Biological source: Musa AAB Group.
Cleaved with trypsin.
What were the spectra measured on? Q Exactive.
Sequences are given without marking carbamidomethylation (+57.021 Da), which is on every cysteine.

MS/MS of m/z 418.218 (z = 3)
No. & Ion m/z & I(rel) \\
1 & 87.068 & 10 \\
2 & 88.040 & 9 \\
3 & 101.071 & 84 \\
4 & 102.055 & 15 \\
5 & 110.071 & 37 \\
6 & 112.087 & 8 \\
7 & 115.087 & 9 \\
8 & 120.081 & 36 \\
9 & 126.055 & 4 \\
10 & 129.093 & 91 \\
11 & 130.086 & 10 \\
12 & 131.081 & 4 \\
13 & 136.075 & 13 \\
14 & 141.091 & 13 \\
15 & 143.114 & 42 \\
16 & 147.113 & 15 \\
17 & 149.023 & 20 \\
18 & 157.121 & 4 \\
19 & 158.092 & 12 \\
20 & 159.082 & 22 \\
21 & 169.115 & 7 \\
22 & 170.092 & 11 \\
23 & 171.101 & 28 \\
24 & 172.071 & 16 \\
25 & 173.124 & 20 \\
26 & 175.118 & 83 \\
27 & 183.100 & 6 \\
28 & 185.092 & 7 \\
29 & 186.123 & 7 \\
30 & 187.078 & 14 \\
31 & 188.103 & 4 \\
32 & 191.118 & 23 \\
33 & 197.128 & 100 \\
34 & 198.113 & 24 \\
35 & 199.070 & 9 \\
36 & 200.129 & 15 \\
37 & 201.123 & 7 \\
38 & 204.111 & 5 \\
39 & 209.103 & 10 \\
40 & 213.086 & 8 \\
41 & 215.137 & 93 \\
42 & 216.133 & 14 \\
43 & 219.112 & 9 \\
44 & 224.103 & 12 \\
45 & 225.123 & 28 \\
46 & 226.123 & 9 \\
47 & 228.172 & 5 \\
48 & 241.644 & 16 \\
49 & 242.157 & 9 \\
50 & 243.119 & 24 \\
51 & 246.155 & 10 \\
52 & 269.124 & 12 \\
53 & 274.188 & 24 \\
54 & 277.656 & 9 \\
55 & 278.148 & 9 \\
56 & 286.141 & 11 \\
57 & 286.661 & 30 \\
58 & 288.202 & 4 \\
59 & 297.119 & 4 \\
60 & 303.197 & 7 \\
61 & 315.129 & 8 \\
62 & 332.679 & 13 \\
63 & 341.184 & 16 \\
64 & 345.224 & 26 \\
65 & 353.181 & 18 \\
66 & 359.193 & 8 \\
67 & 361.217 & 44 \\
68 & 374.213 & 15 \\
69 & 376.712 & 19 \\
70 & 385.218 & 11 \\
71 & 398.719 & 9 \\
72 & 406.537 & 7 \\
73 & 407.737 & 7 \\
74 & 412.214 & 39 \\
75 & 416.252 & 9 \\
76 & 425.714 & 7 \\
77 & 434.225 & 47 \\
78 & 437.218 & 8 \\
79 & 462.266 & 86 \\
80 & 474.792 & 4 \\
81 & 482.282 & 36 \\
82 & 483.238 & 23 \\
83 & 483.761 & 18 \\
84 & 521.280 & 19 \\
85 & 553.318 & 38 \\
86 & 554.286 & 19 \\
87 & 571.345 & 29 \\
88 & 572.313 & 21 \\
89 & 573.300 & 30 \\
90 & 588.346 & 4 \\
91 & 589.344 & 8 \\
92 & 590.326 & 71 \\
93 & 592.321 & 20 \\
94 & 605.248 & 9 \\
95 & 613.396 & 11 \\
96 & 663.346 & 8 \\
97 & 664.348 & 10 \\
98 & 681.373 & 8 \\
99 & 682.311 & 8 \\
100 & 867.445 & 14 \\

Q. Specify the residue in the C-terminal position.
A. The residue is arginine (R).

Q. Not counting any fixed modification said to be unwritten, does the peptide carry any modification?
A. No.

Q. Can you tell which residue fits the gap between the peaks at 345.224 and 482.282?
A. The residue matching the gap of 137.058 is histidine (H), residue mass 137.059.

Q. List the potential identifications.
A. QSAVDAQAHAVR 99%

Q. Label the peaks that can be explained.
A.
* 175.118 = y1
* 274.188 = y2
* 345.224 = y3
* 482.282 = y4
* 241.644 = y4^2+
* 553.318 = y5
* 681.373 = y6
* 376.712 = y7^2+
* 867.445 = y8
* 434.225 = y8^2+
* 483.761 = y9^2+
* 158.092 = y1-NH3
* 664.348 = y6-NH3
* 332.679 = y6-NH3^2+
* 425.714 = y8-NH3^2+
* 554.286 = y11-NH3^2+
* 199.070 = b2-NH3
* 269.124 = b3-H2O
* 682.311 = b7-H2O
* 101.071 = a1
* 188.103 = a2
* 412.214 = p-H2O^3+
* 286.141 = internal AVD
* 315.129 = internal DAQ
* 88.040 = D immonium
* 110.071 = H immonium
* 112.087 = R-NH3 immonium

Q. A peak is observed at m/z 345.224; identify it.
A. The peak at m/z 345.224 is y3: the last 3 residues (AVR), charge 1+.

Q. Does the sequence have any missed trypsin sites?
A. Count: 0.